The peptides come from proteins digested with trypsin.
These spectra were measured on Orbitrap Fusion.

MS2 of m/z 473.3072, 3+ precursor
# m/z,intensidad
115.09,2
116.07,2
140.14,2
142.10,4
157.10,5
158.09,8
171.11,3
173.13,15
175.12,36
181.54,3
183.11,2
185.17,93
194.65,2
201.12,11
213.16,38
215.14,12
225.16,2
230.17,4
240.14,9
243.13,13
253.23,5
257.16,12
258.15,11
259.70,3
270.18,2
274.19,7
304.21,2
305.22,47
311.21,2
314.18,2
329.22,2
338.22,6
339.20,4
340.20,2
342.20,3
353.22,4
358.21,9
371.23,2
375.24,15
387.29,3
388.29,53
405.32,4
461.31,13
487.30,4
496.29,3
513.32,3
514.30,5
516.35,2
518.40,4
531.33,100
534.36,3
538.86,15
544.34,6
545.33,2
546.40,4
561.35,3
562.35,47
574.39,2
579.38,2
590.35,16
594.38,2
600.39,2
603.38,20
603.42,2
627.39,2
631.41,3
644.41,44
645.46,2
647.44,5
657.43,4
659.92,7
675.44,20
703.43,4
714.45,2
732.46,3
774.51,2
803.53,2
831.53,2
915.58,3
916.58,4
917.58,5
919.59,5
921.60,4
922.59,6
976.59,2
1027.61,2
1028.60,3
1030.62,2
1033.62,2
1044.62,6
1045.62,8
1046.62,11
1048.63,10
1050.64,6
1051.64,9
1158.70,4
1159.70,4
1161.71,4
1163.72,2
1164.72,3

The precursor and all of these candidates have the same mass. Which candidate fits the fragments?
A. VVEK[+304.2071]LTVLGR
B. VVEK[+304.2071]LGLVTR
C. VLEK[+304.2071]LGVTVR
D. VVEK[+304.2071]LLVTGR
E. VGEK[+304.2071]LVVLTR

The peptide is VLEK[+304.2071]LGVTVR (C).

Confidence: firm, 99%
Annotation: {"y1": 175.12, "y2": 274.19, "y3": 375.24, "y5": 531.33, "y6": 644.41, "y7²⁺": 538.86, "y8²⁺": 603.38, "y9²⁺": 659.92, "b2": 213.16, "b3": 342.20, "b4": 774.51, "y1-NH3": 158.09, "y2-NH3": 257.16, "y3-NH3": 358.21, "y5-H2O": 513.32, "y5-NH3": 514.30, "y6-NH3": 627.39, "y8-H2O²⁺": 594.38, "a2": 185.17, "int GV": 157.10, "int LG": 171.11, "int VT-CO": 173.13, "int VT-H2O": 183.11, "int VT": 201.12, "int LE-CO": 215.14, "int GVT-H2O": 240.14, "int LE": 243.13, "int GVT": 258.15, "int LGV": 270.18, "int LGVT": 371.23, "int K[+304.2071]L-CO": 518.40, "int EK[+304.2071]-CO": 534.36, "int EK[+304.2071]-H2O": 544.34, "int K[+304.2071]L": 546.40, "int EK[+304.2071]": 562.35, "int K[+304.2071]LG": 603.42, "int LEK[+304.2071]-H2O": 657.43, "int LEK[+304.2071]": 675.44, "int EK[+304.2071]LG": 732.46, "tag ion": 305.22}